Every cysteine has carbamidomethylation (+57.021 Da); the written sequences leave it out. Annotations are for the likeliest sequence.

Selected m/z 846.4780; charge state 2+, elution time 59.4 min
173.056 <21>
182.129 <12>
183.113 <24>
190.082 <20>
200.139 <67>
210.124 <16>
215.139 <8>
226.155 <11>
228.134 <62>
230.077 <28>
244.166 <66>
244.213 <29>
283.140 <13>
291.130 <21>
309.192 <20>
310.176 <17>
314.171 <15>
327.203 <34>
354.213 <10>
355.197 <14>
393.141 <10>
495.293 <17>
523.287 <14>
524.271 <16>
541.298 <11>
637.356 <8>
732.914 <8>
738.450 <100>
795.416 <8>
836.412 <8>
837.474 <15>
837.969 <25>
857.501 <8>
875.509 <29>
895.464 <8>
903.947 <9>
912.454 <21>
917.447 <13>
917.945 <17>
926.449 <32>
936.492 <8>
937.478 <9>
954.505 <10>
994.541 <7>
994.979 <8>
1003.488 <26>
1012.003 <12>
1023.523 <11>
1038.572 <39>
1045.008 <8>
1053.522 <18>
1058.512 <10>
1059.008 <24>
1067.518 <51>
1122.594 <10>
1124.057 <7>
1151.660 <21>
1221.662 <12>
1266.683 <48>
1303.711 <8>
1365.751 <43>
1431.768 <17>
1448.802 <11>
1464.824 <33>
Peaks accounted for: 244.166 is y2, 738.450 is y7, 875.509 is y8, 1038.572 is y9, 1151.660 is y10, 1266.683 is y11, 1365.751 is y12, 1464.824 is y13, 732.914 is y13++, 228.134 is b2, 327.203 is b3, 541.298 is b5, 954.505 is b8, 1221.662 is b11, 226.155 is y2-H2O, 354.213 is y3-H2O, 355.197 is y3-NH3, 210.124 is b2-H2O, 309.192 is b3-H2O, 310.176 is b3-NH3, 523.287 is b5-H2O, 524.271 is b5-NH3, 637.356 is b6-NH3, 936.492 is b8-H2O, 937.478 is b8-NH3, 1303.711 is b12-NH3, 1431.768 is b13-NH3, 200.139 is a2, 837.474 is precursor-H2O++, 837.969 is precursor-NH3++, 314.171 is VVD internal, 495.293 is PGIVQ internal
Top candidate: QVVVDIYHPGIVQPK
Estimated probability: 99%
Mods: none
Calculated monoisotopic mass: 1690.9406 Da
Mass error: +0.5 ppm
Cleavages seen: 9 of 14

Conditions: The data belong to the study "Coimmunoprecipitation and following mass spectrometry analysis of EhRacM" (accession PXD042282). Source species: Entamoeba histolytica HM-1:IMSS. Experimental condition: strain: HM-1:IMSS; material: trophozoites; genotype: empty vector (pEhEx-HA mock); treatment: DSP crosslinking; medium: BIS medium; extract: anti-HA co-immunoprecipitation eluate. Protease: trypsin. Tandem mass spectra were obtained on Orbitrap Fusion Lumos.